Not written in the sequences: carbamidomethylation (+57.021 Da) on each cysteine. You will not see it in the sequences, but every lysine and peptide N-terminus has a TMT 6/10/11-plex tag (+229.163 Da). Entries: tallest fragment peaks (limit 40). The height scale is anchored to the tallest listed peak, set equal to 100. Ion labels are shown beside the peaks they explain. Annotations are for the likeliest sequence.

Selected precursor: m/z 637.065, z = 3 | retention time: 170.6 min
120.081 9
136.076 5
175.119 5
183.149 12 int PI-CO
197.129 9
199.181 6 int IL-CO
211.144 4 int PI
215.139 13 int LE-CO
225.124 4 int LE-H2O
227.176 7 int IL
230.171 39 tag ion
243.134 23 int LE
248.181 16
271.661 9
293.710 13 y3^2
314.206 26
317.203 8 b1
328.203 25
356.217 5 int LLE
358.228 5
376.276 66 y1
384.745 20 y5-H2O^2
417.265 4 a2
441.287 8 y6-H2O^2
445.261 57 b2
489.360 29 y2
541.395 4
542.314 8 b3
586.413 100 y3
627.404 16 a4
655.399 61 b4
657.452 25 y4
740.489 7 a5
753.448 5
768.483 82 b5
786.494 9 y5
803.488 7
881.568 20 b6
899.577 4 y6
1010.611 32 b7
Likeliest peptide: SQPILLELEAPLK, secure, 99%
Intensity explained: 85% | Bonds covered: 12 of 12 | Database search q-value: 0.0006 | Neutral mass: 1908.173 Da | Peptide ends: one end was not made by the enzyme

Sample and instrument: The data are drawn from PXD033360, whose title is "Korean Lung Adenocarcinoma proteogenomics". Organism(s): Homo sapiens. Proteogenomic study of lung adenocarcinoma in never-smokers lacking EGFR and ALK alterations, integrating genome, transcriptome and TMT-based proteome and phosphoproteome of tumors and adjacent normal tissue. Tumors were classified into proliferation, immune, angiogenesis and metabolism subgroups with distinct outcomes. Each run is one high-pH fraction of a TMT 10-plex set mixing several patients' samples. Experimental condition: material: lung tissue; clinical group: never-smoker lung adenocarcinoma without EGFR or ALK alteration; extract: tryptic peptides, high-pH reversed-phase fraction, global proteome; fraction: 1. Proteins were digested with trypsin. Measured on Q Exactive (HCD).